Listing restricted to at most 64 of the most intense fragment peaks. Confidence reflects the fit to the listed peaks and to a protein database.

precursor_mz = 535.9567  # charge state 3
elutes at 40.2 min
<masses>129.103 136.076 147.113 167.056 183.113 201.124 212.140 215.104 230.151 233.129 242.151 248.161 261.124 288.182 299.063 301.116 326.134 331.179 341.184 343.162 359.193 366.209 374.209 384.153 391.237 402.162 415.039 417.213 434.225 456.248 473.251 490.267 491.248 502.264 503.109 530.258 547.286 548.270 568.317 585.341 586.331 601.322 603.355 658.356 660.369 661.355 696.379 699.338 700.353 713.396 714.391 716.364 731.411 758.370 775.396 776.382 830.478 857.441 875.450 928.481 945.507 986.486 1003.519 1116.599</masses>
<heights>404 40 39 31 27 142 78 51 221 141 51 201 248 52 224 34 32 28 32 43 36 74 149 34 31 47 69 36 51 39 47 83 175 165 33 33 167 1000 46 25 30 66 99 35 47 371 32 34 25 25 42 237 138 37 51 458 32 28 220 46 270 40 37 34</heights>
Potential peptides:
1. TKPYIQVDIGGGQ[Deamidated]TK - confident, 99%
Modified residues: deamidation on Q13
Calculated monoisotopic mass: 1604.8410 Da
Explained intensity: 80%
Cleavages seen: 11 of 14
Source protein: Endoplasmic reticulum chaperone BiP (HSPA5, P11021)
Residues: 124-138
Protein's organism: Homo sapiens
Measured neutral mass: 1604.848 Da
Fragment matches:
* 129.10 = y1-H2O
* 136.08 = imm. Y
* 147.11 = y1
* 212.14 = b2-H2O
* 215.10 = internal VD
* 230.15 = b2
* 233.13 = internal PY-CO
* 242.15 = internal IQ
* 248.16 = y2
* 261.12 = internal PY
* 301.12 = internal GGGQ[Deamidated]
* 331.18 = y7++
* 343.16 = internal QVD
* 359.19 = y3-H2O
* 366.21 = b6++
* 374.21 = internal PYI
* 434.23 = y4
* 456.25 = internal IQVD
* 490.27 = b4
* 491.25 = y5
* 502.26 = internal PYIQ
* 530.26 = y6-H2O
* 548.27 = y6
* 585.34 = b5-H2O
* 586.33 = b5-NH3
* 603.36 = b5
* 661.36 = y7
* 713.40 = b6-H2O
* 714.39 = b6-NH3
* 716.36 = internal PYIQVD
* 731.41 = b6
* 758.37 = y8-H2O
* 776.38 = y8
* 830.48 = b7
* 857.44 = y9-H2O
* 875.45 = y9
* 928.48 = b8-NH3
* 945.51 = b8
* 986.49 = y10-NH3
* 1116.60 = y11

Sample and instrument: Source organism: Homo sapiens. Proteins were proteolysed with trypsin. Fragment ions were generated by HCD.